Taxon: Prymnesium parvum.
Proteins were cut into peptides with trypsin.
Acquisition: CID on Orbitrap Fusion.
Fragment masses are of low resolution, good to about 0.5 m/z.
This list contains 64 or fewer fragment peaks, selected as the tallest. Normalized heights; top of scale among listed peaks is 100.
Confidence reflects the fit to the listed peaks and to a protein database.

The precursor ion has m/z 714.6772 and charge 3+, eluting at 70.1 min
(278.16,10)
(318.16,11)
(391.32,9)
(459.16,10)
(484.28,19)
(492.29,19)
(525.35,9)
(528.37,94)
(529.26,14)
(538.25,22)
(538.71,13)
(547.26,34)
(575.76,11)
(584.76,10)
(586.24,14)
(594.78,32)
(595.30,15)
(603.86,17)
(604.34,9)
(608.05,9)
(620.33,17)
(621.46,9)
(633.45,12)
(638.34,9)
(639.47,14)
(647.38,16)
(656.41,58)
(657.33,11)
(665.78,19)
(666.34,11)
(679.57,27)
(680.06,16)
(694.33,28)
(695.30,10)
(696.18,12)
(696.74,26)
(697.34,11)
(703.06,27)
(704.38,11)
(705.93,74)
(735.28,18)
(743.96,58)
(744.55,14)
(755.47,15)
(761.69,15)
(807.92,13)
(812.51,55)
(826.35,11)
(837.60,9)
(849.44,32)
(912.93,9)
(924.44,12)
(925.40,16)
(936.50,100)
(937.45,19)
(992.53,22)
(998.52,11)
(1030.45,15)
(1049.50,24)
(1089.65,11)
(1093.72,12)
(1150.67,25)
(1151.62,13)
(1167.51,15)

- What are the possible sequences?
  QPYSYNTAGAGGYGVQPINGK [firm, 99%]

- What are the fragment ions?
  318.16 (y3) | 459.16 (b4-NH3) | 528.37 (y5) | 529.26 (y5 13C) | 638.34 (y6-H2O) | 639.47 (b5 or y6-NH3) | 656.41 (y6) | 657.33 (y6 13C) | 665.78 (b13^2+) | 694.33 (b14^2+) | 743.96 (b15^2+) | 755.47 (y7) | 807.92 (b16^2+) | 812.51 (y8) | 912.93 (b18^2+) | 925.40 (b8) | 998.52 (b20^2+ or y20-H2O^2+) | 1089.65 (y11) | 1167.51 (b12)

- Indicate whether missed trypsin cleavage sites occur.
  Missed sites: 0.